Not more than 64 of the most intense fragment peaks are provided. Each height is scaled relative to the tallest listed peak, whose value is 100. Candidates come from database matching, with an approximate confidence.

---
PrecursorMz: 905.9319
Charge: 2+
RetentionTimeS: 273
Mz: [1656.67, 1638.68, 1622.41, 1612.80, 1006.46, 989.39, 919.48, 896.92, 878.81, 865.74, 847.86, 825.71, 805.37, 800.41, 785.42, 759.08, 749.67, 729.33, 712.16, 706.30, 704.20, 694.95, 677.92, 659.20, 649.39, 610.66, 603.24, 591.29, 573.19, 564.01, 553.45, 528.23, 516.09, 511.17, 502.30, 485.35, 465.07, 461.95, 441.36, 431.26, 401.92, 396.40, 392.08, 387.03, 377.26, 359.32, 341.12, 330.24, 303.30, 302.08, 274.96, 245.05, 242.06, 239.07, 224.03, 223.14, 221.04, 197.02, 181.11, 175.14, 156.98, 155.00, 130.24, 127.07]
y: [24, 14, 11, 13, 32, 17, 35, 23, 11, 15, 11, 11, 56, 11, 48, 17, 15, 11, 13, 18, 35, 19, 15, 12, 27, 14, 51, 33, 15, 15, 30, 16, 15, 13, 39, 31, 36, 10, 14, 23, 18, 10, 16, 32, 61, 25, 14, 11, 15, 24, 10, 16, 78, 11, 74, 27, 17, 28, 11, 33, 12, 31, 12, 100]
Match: GPSYGEDVSNTTTAQKR (99%)
PTMs: none; Theoretical neutral mass: 1809.8493 Da; Mass error: -0.0 ppm; Explained intensity: 57%; Bonds covered: 11 of 16; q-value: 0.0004; Measured neutral mass: 1809.849 Da; Order not shown by the fragments: G1-P2, Y4-G5, N10-T12, Q15-K16
Assigned peaks: 175.14 = y1 | 431.26 = y3 | 502.30 = y4 | 603.24 = y5 | 919.48 = y8 | 1006.46 = y9 | 553.45 = y10^2+ | 785.42 = y14^2+ | 1656.67 = y15 | 155.00 = b2 | 242.06 = b3 | 461.95 = b5 | 591.29 = b6 | 706.30 = b7 | 156.98 = y1-H2O | 694.95 = y13-H2O^2+ | 1638.68 = y15-H2O | 224.03 = b3-H2O | 387.03 = b4-H2O | 573.19 = b6-H2O | 127.07 = a2 | 704.20 = y6 or y13^2+ | 805.37 = y7 or b8 | 989.39 = b10-NH3 or y9-NH3 | 896.92 = parent-H2O^2+

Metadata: The proteins had been digested by trypsin. The instrument was Orbitrap Fusion Lumos. Fragment tolerance: 0.5 m/z.